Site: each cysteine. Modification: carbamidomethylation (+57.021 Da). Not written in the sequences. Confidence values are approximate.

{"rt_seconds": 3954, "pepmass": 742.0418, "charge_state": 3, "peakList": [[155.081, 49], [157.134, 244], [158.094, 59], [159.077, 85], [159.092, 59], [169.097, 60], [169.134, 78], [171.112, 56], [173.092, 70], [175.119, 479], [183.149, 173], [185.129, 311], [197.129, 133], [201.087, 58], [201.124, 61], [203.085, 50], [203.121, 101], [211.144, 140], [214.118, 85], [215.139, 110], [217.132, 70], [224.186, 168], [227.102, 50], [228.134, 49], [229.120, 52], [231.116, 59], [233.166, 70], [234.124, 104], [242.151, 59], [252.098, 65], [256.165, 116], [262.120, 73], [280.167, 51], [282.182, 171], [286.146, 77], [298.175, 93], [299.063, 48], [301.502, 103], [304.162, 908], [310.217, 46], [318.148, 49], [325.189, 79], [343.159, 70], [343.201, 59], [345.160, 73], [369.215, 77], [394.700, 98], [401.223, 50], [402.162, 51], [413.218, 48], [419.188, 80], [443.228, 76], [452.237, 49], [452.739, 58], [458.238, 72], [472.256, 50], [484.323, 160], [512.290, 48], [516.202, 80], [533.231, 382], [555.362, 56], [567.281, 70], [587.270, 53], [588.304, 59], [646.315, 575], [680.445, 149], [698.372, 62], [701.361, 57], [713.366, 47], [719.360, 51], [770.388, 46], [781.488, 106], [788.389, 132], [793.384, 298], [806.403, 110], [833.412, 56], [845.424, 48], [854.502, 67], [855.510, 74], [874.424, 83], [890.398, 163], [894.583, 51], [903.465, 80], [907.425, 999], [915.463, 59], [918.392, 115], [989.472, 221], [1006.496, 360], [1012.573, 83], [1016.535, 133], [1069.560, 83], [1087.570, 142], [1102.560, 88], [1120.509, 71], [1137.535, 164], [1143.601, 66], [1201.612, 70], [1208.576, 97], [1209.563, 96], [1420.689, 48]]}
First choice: LAASFTQSPLAMVNFINDER
Certainty: 0.99
Calculated mass: 2223.0994 Da
Precursor mass error: +1.9 ppm
Explained intensity: 67%
Backbone bonds with an ion: 15 of 19
Protein match: GAF domain-containing protein (OGH68_34510, A0ABY6IH57)
Location: 40-59
Protein's organism: Streptomyces peucetius
Precursor neutral mass: 2223.104 Da
Residues whose order the peaks leave open: L1-A2, F5-S8
Explained peaks:
| m/z | ion |
|---|---|
| 907.425 | y7 |
| 304.162 | y2 |
| 646.315 | y5 |
| 175.119 | y1 |
| 533.231 | y4 |
| 1006.496 | y8 |
| 185.129 | b2 |
| 793.384 | y6 |
| 157.134 | a2 |
| 989.472 | y8-NH3 |
| 183.149 | int. PL-CO |
| 282.182 | int. PLA |
| 1137.535 | y9 |
| 890.398 | y7-NH3 |
| 1087.570 | b11 |
| 211.144 | int. PL |
| 1016.535 | b10 |
| 788.389 | b8-H2O |
| 256.165 | b3 |
| 806.403 | b8 |
| 234.124 | int. NF-CO |
| 203.121 | int. MV-CO |
| 1208.576 | y10 |
| 298.175 | int. SPL |
| 214.118 | int. VN |
| 159.077 | int. AS |
| 1069.560 | b11-H2O |
| 419.188 | y3 |
| 903.465 | b9 |
| 516.202 | y4-NH3 |
| 325.189 | b4-H2O |
| 369.215 | int. SPLA |
| 345.160 | int. MVN |
| 262.120 | int. NF |
| 1120.509 | y9-NH3 |
| 343.159 | int. IND |
| 158.094 | y1-NH3 |
| 231.116 | int. MV |
| 343.201 | b4 |
| 701.361 | b7-H2O |
| 402.162 | y3-NH3 |
| 280.167 | int. SPL-H2O |
| 203.085 | int. AM |
| 472.256 | b5-H2O |
| 228.134 | int. IN |
| 512.290 | int. PLAMV |

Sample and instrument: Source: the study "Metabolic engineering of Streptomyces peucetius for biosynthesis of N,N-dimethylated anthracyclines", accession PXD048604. The specimen is from Streptomyces peucetius subsp. caesius. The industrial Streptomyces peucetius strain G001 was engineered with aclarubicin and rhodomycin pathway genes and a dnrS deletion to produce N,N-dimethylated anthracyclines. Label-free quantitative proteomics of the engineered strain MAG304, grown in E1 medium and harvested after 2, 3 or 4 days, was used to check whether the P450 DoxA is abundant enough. Proteins were cut into peptides with trypsin. Instrument used: Q Exactive HF. Fragmentation used: HCD.